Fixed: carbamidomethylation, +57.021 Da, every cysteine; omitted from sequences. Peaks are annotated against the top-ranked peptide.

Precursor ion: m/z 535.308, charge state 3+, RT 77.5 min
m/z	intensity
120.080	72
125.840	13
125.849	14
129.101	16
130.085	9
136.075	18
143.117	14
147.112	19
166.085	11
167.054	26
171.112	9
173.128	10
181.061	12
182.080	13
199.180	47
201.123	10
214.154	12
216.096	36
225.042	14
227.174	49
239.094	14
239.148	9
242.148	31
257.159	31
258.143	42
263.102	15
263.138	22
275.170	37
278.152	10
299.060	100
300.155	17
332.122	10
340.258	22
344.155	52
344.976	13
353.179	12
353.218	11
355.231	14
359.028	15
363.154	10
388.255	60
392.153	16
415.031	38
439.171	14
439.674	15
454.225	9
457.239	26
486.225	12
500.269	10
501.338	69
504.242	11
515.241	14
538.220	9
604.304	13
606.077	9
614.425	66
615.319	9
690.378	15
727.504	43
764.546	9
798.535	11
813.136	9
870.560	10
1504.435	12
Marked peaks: 120.080 (immonium F), 129.101 (y1-H2O), 130.085 (y1-NH3), 147.112 (y1), 216.096 (b2), 257.159 (y2-H2O), 258.143 (y2-NH3), 275.170 (y2), 340.258 (internal LLL), 344.155 (b3), 355.231 (internal LLQ), 388.255 (y3), 457.239 (b4), 501.338 (y4), 504.242 (internal QLFD), 604.304 (b5), 614.425 (y5), 727.504 (y6), 798.535 (y7)
Call: SQQLFDSALLLLQK (99%)
Calculated mass: 1602.8981 Da
Bonds covered: 11 of 13
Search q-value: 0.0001
Protein match: BPI fold-containing family B member 2 (BPIFB2, Q8N4F0)
Observed mass: 1602.902 Da

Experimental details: The sample derives from Homo sapiens. Sample conditions: material: saliva. Digestion was done with trypsin. How were the spectra acquired? On Q Exactive, using HCD.